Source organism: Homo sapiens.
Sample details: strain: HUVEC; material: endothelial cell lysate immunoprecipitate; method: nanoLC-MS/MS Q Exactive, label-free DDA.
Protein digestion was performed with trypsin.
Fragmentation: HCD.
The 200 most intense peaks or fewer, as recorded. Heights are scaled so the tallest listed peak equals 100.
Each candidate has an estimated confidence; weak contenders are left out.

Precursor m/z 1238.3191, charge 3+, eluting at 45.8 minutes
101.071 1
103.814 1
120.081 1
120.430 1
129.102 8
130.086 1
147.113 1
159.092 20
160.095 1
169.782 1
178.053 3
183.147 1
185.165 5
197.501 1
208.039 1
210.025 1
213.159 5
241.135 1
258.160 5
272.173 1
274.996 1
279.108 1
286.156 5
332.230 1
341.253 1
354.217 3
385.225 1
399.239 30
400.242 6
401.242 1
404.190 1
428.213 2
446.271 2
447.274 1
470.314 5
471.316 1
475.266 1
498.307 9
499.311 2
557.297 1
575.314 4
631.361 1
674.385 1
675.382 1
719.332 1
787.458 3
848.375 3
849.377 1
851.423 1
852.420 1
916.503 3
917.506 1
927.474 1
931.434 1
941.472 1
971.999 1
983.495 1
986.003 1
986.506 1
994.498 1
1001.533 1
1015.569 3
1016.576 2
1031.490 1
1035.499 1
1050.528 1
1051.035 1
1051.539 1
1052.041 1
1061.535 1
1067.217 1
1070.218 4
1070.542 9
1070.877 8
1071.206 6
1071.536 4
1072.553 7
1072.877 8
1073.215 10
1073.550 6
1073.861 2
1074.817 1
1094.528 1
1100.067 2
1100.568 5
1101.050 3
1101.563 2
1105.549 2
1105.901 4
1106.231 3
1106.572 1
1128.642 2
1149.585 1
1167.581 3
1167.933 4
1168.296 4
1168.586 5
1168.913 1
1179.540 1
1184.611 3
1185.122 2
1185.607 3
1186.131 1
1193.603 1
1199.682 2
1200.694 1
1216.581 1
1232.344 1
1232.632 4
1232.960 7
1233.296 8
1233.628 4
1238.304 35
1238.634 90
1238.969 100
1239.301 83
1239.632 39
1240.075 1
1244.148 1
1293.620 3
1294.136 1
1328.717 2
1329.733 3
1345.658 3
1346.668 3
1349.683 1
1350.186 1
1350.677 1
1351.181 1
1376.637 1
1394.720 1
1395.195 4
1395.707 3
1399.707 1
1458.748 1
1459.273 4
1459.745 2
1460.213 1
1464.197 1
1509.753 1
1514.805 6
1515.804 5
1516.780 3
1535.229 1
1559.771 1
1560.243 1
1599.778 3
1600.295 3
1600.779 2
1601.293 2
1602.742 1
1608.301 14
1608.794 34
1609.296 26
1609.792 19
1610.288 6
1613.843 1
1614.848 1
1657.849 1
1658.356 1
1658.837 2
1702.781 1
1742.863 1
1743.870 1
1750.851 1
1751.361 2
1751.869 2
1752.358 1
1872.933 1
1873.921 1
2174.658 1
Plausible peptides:
1. LVWVPSDKSGFEPASLKEEVGEEAIVELVENGKK [0.99]
Mods: none; Elemental formula: C167H266N40O55; Matched intensity: 73%; From protein: Myosin-9 (MYH9, P35579); Position in protein: 31-64; Organism: Homo sapiens; Measured neutral mass: 3711.935 Da
Peak identities: Imm-F 120.081 | y1-H2O 129.102 | y1-NH3 130.086 | y1 147.113 | Imm-W 159.092 | Imm-W iso1 160.095 | a2 185.165 | b2 213.159 | int. VW-CO 258.160 | int. VW 286.156 | y3 332.230 | y7-H2O^2+ 385.225 | b3 399.239 | b3 iso1 400.242 | b3 iso2 401.242 | int. PSDK 428.213 | y4 446.271 | y4 iso1 447.274 | b4 498.307 | b4 iso1 499.311 | y5-H2O 557.297 | y5 575.314 | y6 674.385 | y6 iso1 675.382 | y7 787.458 | y8 916.503 | y8 iso1 917.506 | y17-H2O^2+ 927.474 | b18^2+ 986.003 | b18^2+ iso1 986.506 | y9 1015.569 | y9 iso1 1016.576 | b19^2+ 1050.528 | b19^2+ iso1 1051.035 | b19^2+ iso2 1051.539 | b19^2+ iso3 1052.041 | b20^2+ 1100.067 | y20^2+ 1100.568 | y10 1128.642 | y32^3+ 1167.581 | y22^2+ 1184.611 | y22^2+ iso1 1185.122 | y11 1199.682 | y11 iso1 1200.694 | parent-NH3^3+ 1232.632 | parent-NH3^3+ iso1 1232.960 | parent-NH3^3+ iso2 1233.296 | parent-NH3^3+ iso3 1233.628 | parent^3+ 1238.304 | parent^3+ iso1 1238.634 | parent^3+ iso2 1238.969 | parent^3+ iso3 1239.301 | y12 1328.717 | b12 1345.658 | b12 iso1 1346.668 | b25^2+ 1349.683 | b25^2+ iso1 1350.186 | b25^2+ iso2 1350.677 | b25^2+ iso3 1351.181 | y26^2+ 1394.720 | y27^2+ 1458.748 | y14 1514.805 | y14 iso1 1515.804 | y29^2+ 1559.771 | y30-NH3^2+ 1599.778 | y30^2+ 1608.301 | y30^2+ iso1 1608.794 | y30^2+ iso2 1609.296 | y30^2+ iso3 1609.792 | y15 1613.843 | y15 iso1 1614.848 | y31^2+ 1657.849 | y31^2+ iso1 1658.356 | y32^2+ 1750.851 | y32^2+ iso1 1751.361 | y32^2+ iso2 1751.869 | y32^2+ iso3 1752.358